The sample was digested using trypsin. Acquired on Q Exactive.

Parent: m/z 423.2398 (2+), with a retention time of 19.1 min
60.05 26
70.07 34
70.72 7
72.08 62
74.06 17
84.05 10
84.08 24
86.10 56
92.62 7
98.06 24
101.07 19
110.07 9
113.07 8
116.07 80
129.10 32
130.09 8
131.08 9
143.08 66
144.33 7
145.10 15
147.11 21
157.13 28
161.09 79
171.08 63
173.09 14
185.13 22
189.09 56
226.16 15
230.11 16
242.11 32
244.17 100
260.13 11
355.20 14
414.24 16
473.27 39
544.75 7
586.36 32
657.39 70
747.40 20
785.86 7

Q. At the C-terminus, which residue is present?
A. K (lysine).

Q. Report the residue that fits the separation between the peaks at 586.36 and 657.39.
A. The gap comes to 71.03. The residue that fits is alanine (A), residue mass 71.04.

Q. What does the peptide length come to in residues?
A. 8 residues in total.

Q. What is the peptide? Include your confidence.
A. {"STAITQPK": "99%"}

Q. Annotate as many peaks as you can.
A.
60.05 → a1+
70.07 → P immonium
74.06 → T immonium
84.05 → Q-NH3 immonium
84.08 → K-NH3 immonium
86.10 → L/I immonium
101.07 → Q immonium
129.10 → y1-H2O+
130.09 → y1-NH3+
145.10 → internal TA-CO
147.11 → y1+
157.13 → internal AI-CO
161.09 → a2+
171.08 → b2-H2O+
173.09 → internal TA
185.13 → internal AI
189.09 → b2+
226.16 → y2-H2O+
230.11 → internal TQ
242.11 → b3-H2O+
244.17 → y2+
260.13 → b3+
355.20 → b4-H2O+
414.24 → precursor-H2O++
473.27 → y4+
586.36 → y5+
657.39 → y6+

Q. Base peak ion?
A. The peak at m/z 244.17 is assigned to y2+, which represents the last 2 residues (PK), charge 1+.